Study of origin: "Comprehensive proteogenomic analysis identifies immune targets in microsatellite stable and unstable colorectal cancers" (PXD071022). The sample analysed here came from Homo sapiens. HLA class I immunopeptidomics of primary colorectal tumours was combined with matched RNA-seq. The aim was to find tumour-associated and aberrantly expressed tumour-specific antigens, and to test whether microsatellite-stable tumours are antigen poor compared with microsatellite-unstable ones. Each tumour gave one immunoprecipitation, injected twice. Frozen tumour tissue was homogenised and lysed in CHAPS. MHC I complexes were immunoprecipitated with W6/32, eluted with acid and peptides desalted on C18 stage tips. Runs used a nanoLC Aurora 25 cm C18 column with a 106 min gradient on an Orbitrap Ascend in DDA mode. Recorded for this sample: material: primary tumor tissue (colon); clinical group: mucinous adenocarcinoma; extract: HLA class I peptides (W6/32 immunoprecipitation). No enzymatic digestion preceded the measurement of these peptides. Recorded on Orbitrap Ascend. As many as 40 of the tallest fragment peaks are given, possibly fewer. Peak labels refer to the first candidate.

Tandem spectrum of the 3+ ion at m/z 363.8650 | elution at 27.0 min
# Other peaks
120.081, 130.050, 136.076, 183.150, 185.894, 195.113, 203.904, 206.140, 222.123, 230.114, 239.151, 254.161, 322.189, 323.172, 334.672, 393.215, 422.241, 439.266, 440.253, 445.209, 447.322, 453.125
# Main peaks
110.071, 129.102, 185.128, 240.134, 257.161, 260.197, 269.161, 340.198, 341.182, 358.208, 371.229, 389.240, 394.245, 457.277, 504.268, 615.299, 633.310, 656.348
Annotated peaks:
  260.197 y2 +KL
  389.240 y3 +E
  504.268 y4 +D
  633.310 y5 +E
  257.161 b2 +KQ
  358.208 b3 +T
  457.277 b4 +V
  371.229 y3-H2O
  615.299 y5-H2O
  239.151 b2-H2O
  240.134 b2-NH3
  120.081 b2-H2O++
  340.198 b3-H2O
  341.182 b3-NH3
  439.266 b4-H2O
  440.253 b4-NH3
  230.114 internal QT
Hits:
#1 KQTVEDEKL | 99%
Modified residues: none
Elemental formula: C46H80N12O18
Mass error: +1.7 ppm
Bond coverage: 6 of 8
Organism: Homo sapiens
Precursor neutral mass: 1088.573 Da
Order taken from the database: K1-Q2, K8-L9